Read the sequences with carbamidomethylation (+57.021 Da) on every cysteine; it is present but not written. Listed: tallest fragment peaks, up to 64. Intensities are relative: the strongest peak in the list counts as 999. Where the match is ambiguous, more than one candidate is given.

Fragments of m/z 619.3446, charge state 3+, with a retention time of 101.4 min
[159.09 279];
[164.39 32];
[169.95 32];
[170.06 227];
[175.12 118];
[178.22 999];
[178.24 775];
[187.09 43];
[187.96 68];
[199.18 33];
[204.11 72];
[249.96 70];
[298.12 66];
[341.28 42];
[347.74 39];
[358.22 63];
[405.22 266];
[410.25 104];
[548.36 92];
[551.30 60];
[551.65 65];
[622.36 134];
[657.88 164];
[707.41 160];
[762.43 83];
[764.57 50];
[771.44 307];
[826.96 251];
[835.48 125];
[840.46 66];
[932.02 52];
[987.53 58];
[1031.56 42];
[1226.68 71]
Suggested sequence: WQQVAPVIDRDLFIR
Est. probability: 99%
Chemical formula: C86H134N24O22
Precursor mass error: +0.8 ppm
Backbone bonds with an ion: 8 of 14
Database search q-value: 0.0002
Residues whose order the peaks leave open: P6-D9, R10-D11, L12-I14
Matched peaks:
| m/z | ion |
|---|---|
| 771.44 | y13²⁺ |
| 159.09 | imm W |
| 826.96 | y14-NH3²⁺ |
| 657.88 | y11²⁺ |
| 707.41 | y12²⁺ |
| 622.36 | y10²⁺ |
| 835.48 | y14²⁺ |
| 175.12 | y1 |
| 410.25 | y6²⁺ |
| 548.36 | y4 |
| 762.43 | y13-H2O²⁺ |
| 298.12 | b2-NH3 |

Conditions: Taxonomy: Arabidopsis thaliana. The sample: strain: Col-0; method: IP-MS, 140 min gradient, Orbitrap. Protein cleavage by trypsin. Peptides were fragmented with HCD.